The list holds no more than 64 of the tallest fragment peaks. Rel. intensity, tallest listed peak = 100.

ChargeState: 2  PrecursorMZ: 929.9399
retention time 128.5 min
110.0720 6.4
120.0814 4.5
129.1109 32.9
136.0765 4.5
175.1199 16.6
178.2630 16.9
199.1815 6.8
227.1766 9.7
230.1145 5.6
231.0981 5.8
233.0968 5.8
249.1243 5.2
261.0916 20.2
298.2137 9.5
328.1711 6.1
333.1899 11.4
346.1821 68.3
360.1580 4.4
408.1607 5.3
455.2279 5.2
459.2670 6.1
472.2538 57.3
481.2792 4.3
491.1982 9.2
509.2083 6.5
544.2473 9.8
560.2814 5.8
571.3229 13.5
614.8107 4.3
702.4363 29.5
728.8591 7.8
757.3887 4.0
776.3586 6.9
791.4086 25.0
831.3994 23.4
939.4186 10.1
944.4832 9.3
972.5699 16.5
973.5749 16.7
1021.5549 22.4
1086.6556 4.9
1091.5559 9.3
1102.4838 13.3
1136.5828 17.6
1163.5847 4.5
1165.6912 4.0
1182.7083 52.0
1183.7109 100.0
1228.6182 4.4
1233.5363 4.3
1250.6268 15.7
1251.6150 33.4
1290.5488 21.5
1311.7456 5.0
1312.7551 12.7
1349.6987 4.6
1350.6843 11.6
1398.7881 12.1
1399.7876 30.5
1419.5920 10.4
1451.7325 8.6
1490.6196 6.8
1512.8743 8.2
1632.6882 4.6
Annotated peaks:
175.1199,y1 +R
346.1821,y3 +GN
560.2814,y5 +VD
776.3586,y7 +TD
939.4186,y8 +Y
1102.4838,y9 +Y
1233.5363,y10 +M
1290.5488,y11 +G
1419.5920,y12 +E
1490.6196,y13 +A
1632.6882,y15 +AA
227.1766,b2 +LL
298.2137,b3 +A
757.3887,b8
199.1815,a2
136.0765,immonium Y
Plausible peptides:
  LLAAAEGMYYTDVDGNR [0.99]
Modifications: none
Molecular formula: C80H123N21O28S
Monoisotopic mass: 1857.8567 Da
Precursor mass error: +4.6 ppm
Matched intensity: 22%
Cleavages seen: 12 of 16
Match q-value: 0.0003
Stretches of unproven order: T11-D12, V13-D14, G15-N16

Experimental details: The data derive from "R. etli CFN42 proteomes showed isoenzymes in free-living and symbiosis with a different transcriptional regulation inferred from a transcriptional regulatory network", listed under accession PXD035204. Sample organism: Rhizobium etli CFN 42. Experimental condition: strain: CFN42; material: bacteroids from root nodules; setting: symbiosis with Phaseolus vulgaris; time: 18 days post-inoculation. Digest: trypsin. Measured on LTQ (HCD).